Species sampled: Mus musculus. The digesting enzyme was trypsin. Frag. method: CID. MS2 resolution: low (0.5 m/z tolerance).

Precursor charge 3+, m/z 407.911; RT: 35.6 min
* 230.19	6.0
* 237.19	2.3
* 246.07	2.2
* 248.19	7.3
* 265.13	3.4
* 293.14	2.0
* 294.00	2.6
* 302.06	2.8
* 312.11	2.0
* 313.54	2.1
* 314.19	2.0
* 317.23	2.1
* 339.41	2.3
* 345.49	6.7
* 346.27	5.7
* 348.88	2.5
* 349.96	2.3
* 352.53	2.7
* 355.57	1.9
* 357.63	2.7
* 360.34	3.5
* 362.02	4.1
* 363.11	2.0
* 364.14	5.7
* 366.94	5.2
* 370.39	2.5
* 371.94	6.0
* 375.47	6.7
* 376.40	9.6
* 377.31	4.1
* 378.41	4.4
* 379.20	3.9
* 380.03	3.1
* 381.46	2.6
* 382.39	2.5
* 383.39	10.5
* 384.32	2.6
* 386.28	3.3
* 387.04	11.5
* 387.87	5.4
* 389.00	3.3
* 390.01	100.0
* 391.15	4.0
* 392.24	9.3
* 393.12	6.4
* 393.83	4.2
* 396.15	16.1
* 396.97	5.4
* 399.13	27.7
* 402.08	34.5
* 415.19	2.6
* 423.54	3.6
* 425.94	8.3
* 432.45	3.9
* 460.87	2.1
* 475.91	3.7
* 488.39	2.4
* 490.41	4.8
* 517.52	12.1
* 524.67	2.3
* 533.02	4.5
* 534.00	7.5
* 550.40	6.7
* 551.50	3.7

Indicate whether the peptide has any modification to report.
Yes. Modification entry: a TMT 6/10/11-plex tag on K4 and a TMT 6/10/11-plex tag on K7.

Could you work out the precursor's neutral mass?
By the relation M = (m/z − 1.00728) × 3, M is 1220.711 Da.

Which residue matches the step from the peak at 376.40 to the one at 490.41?
The spacing comes out at 114.01. That corresponds to asparagine (N), residue mass 114.04.

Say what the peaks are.
402.08: parent-H2O 3+
517.52: y5 2+
376.40: y1
490.41: y2
246.07: b3

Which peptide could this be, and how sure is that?
STGK[TMT6plex]ENK[TMT6plex]
Confidence in the match: probable
Next best: none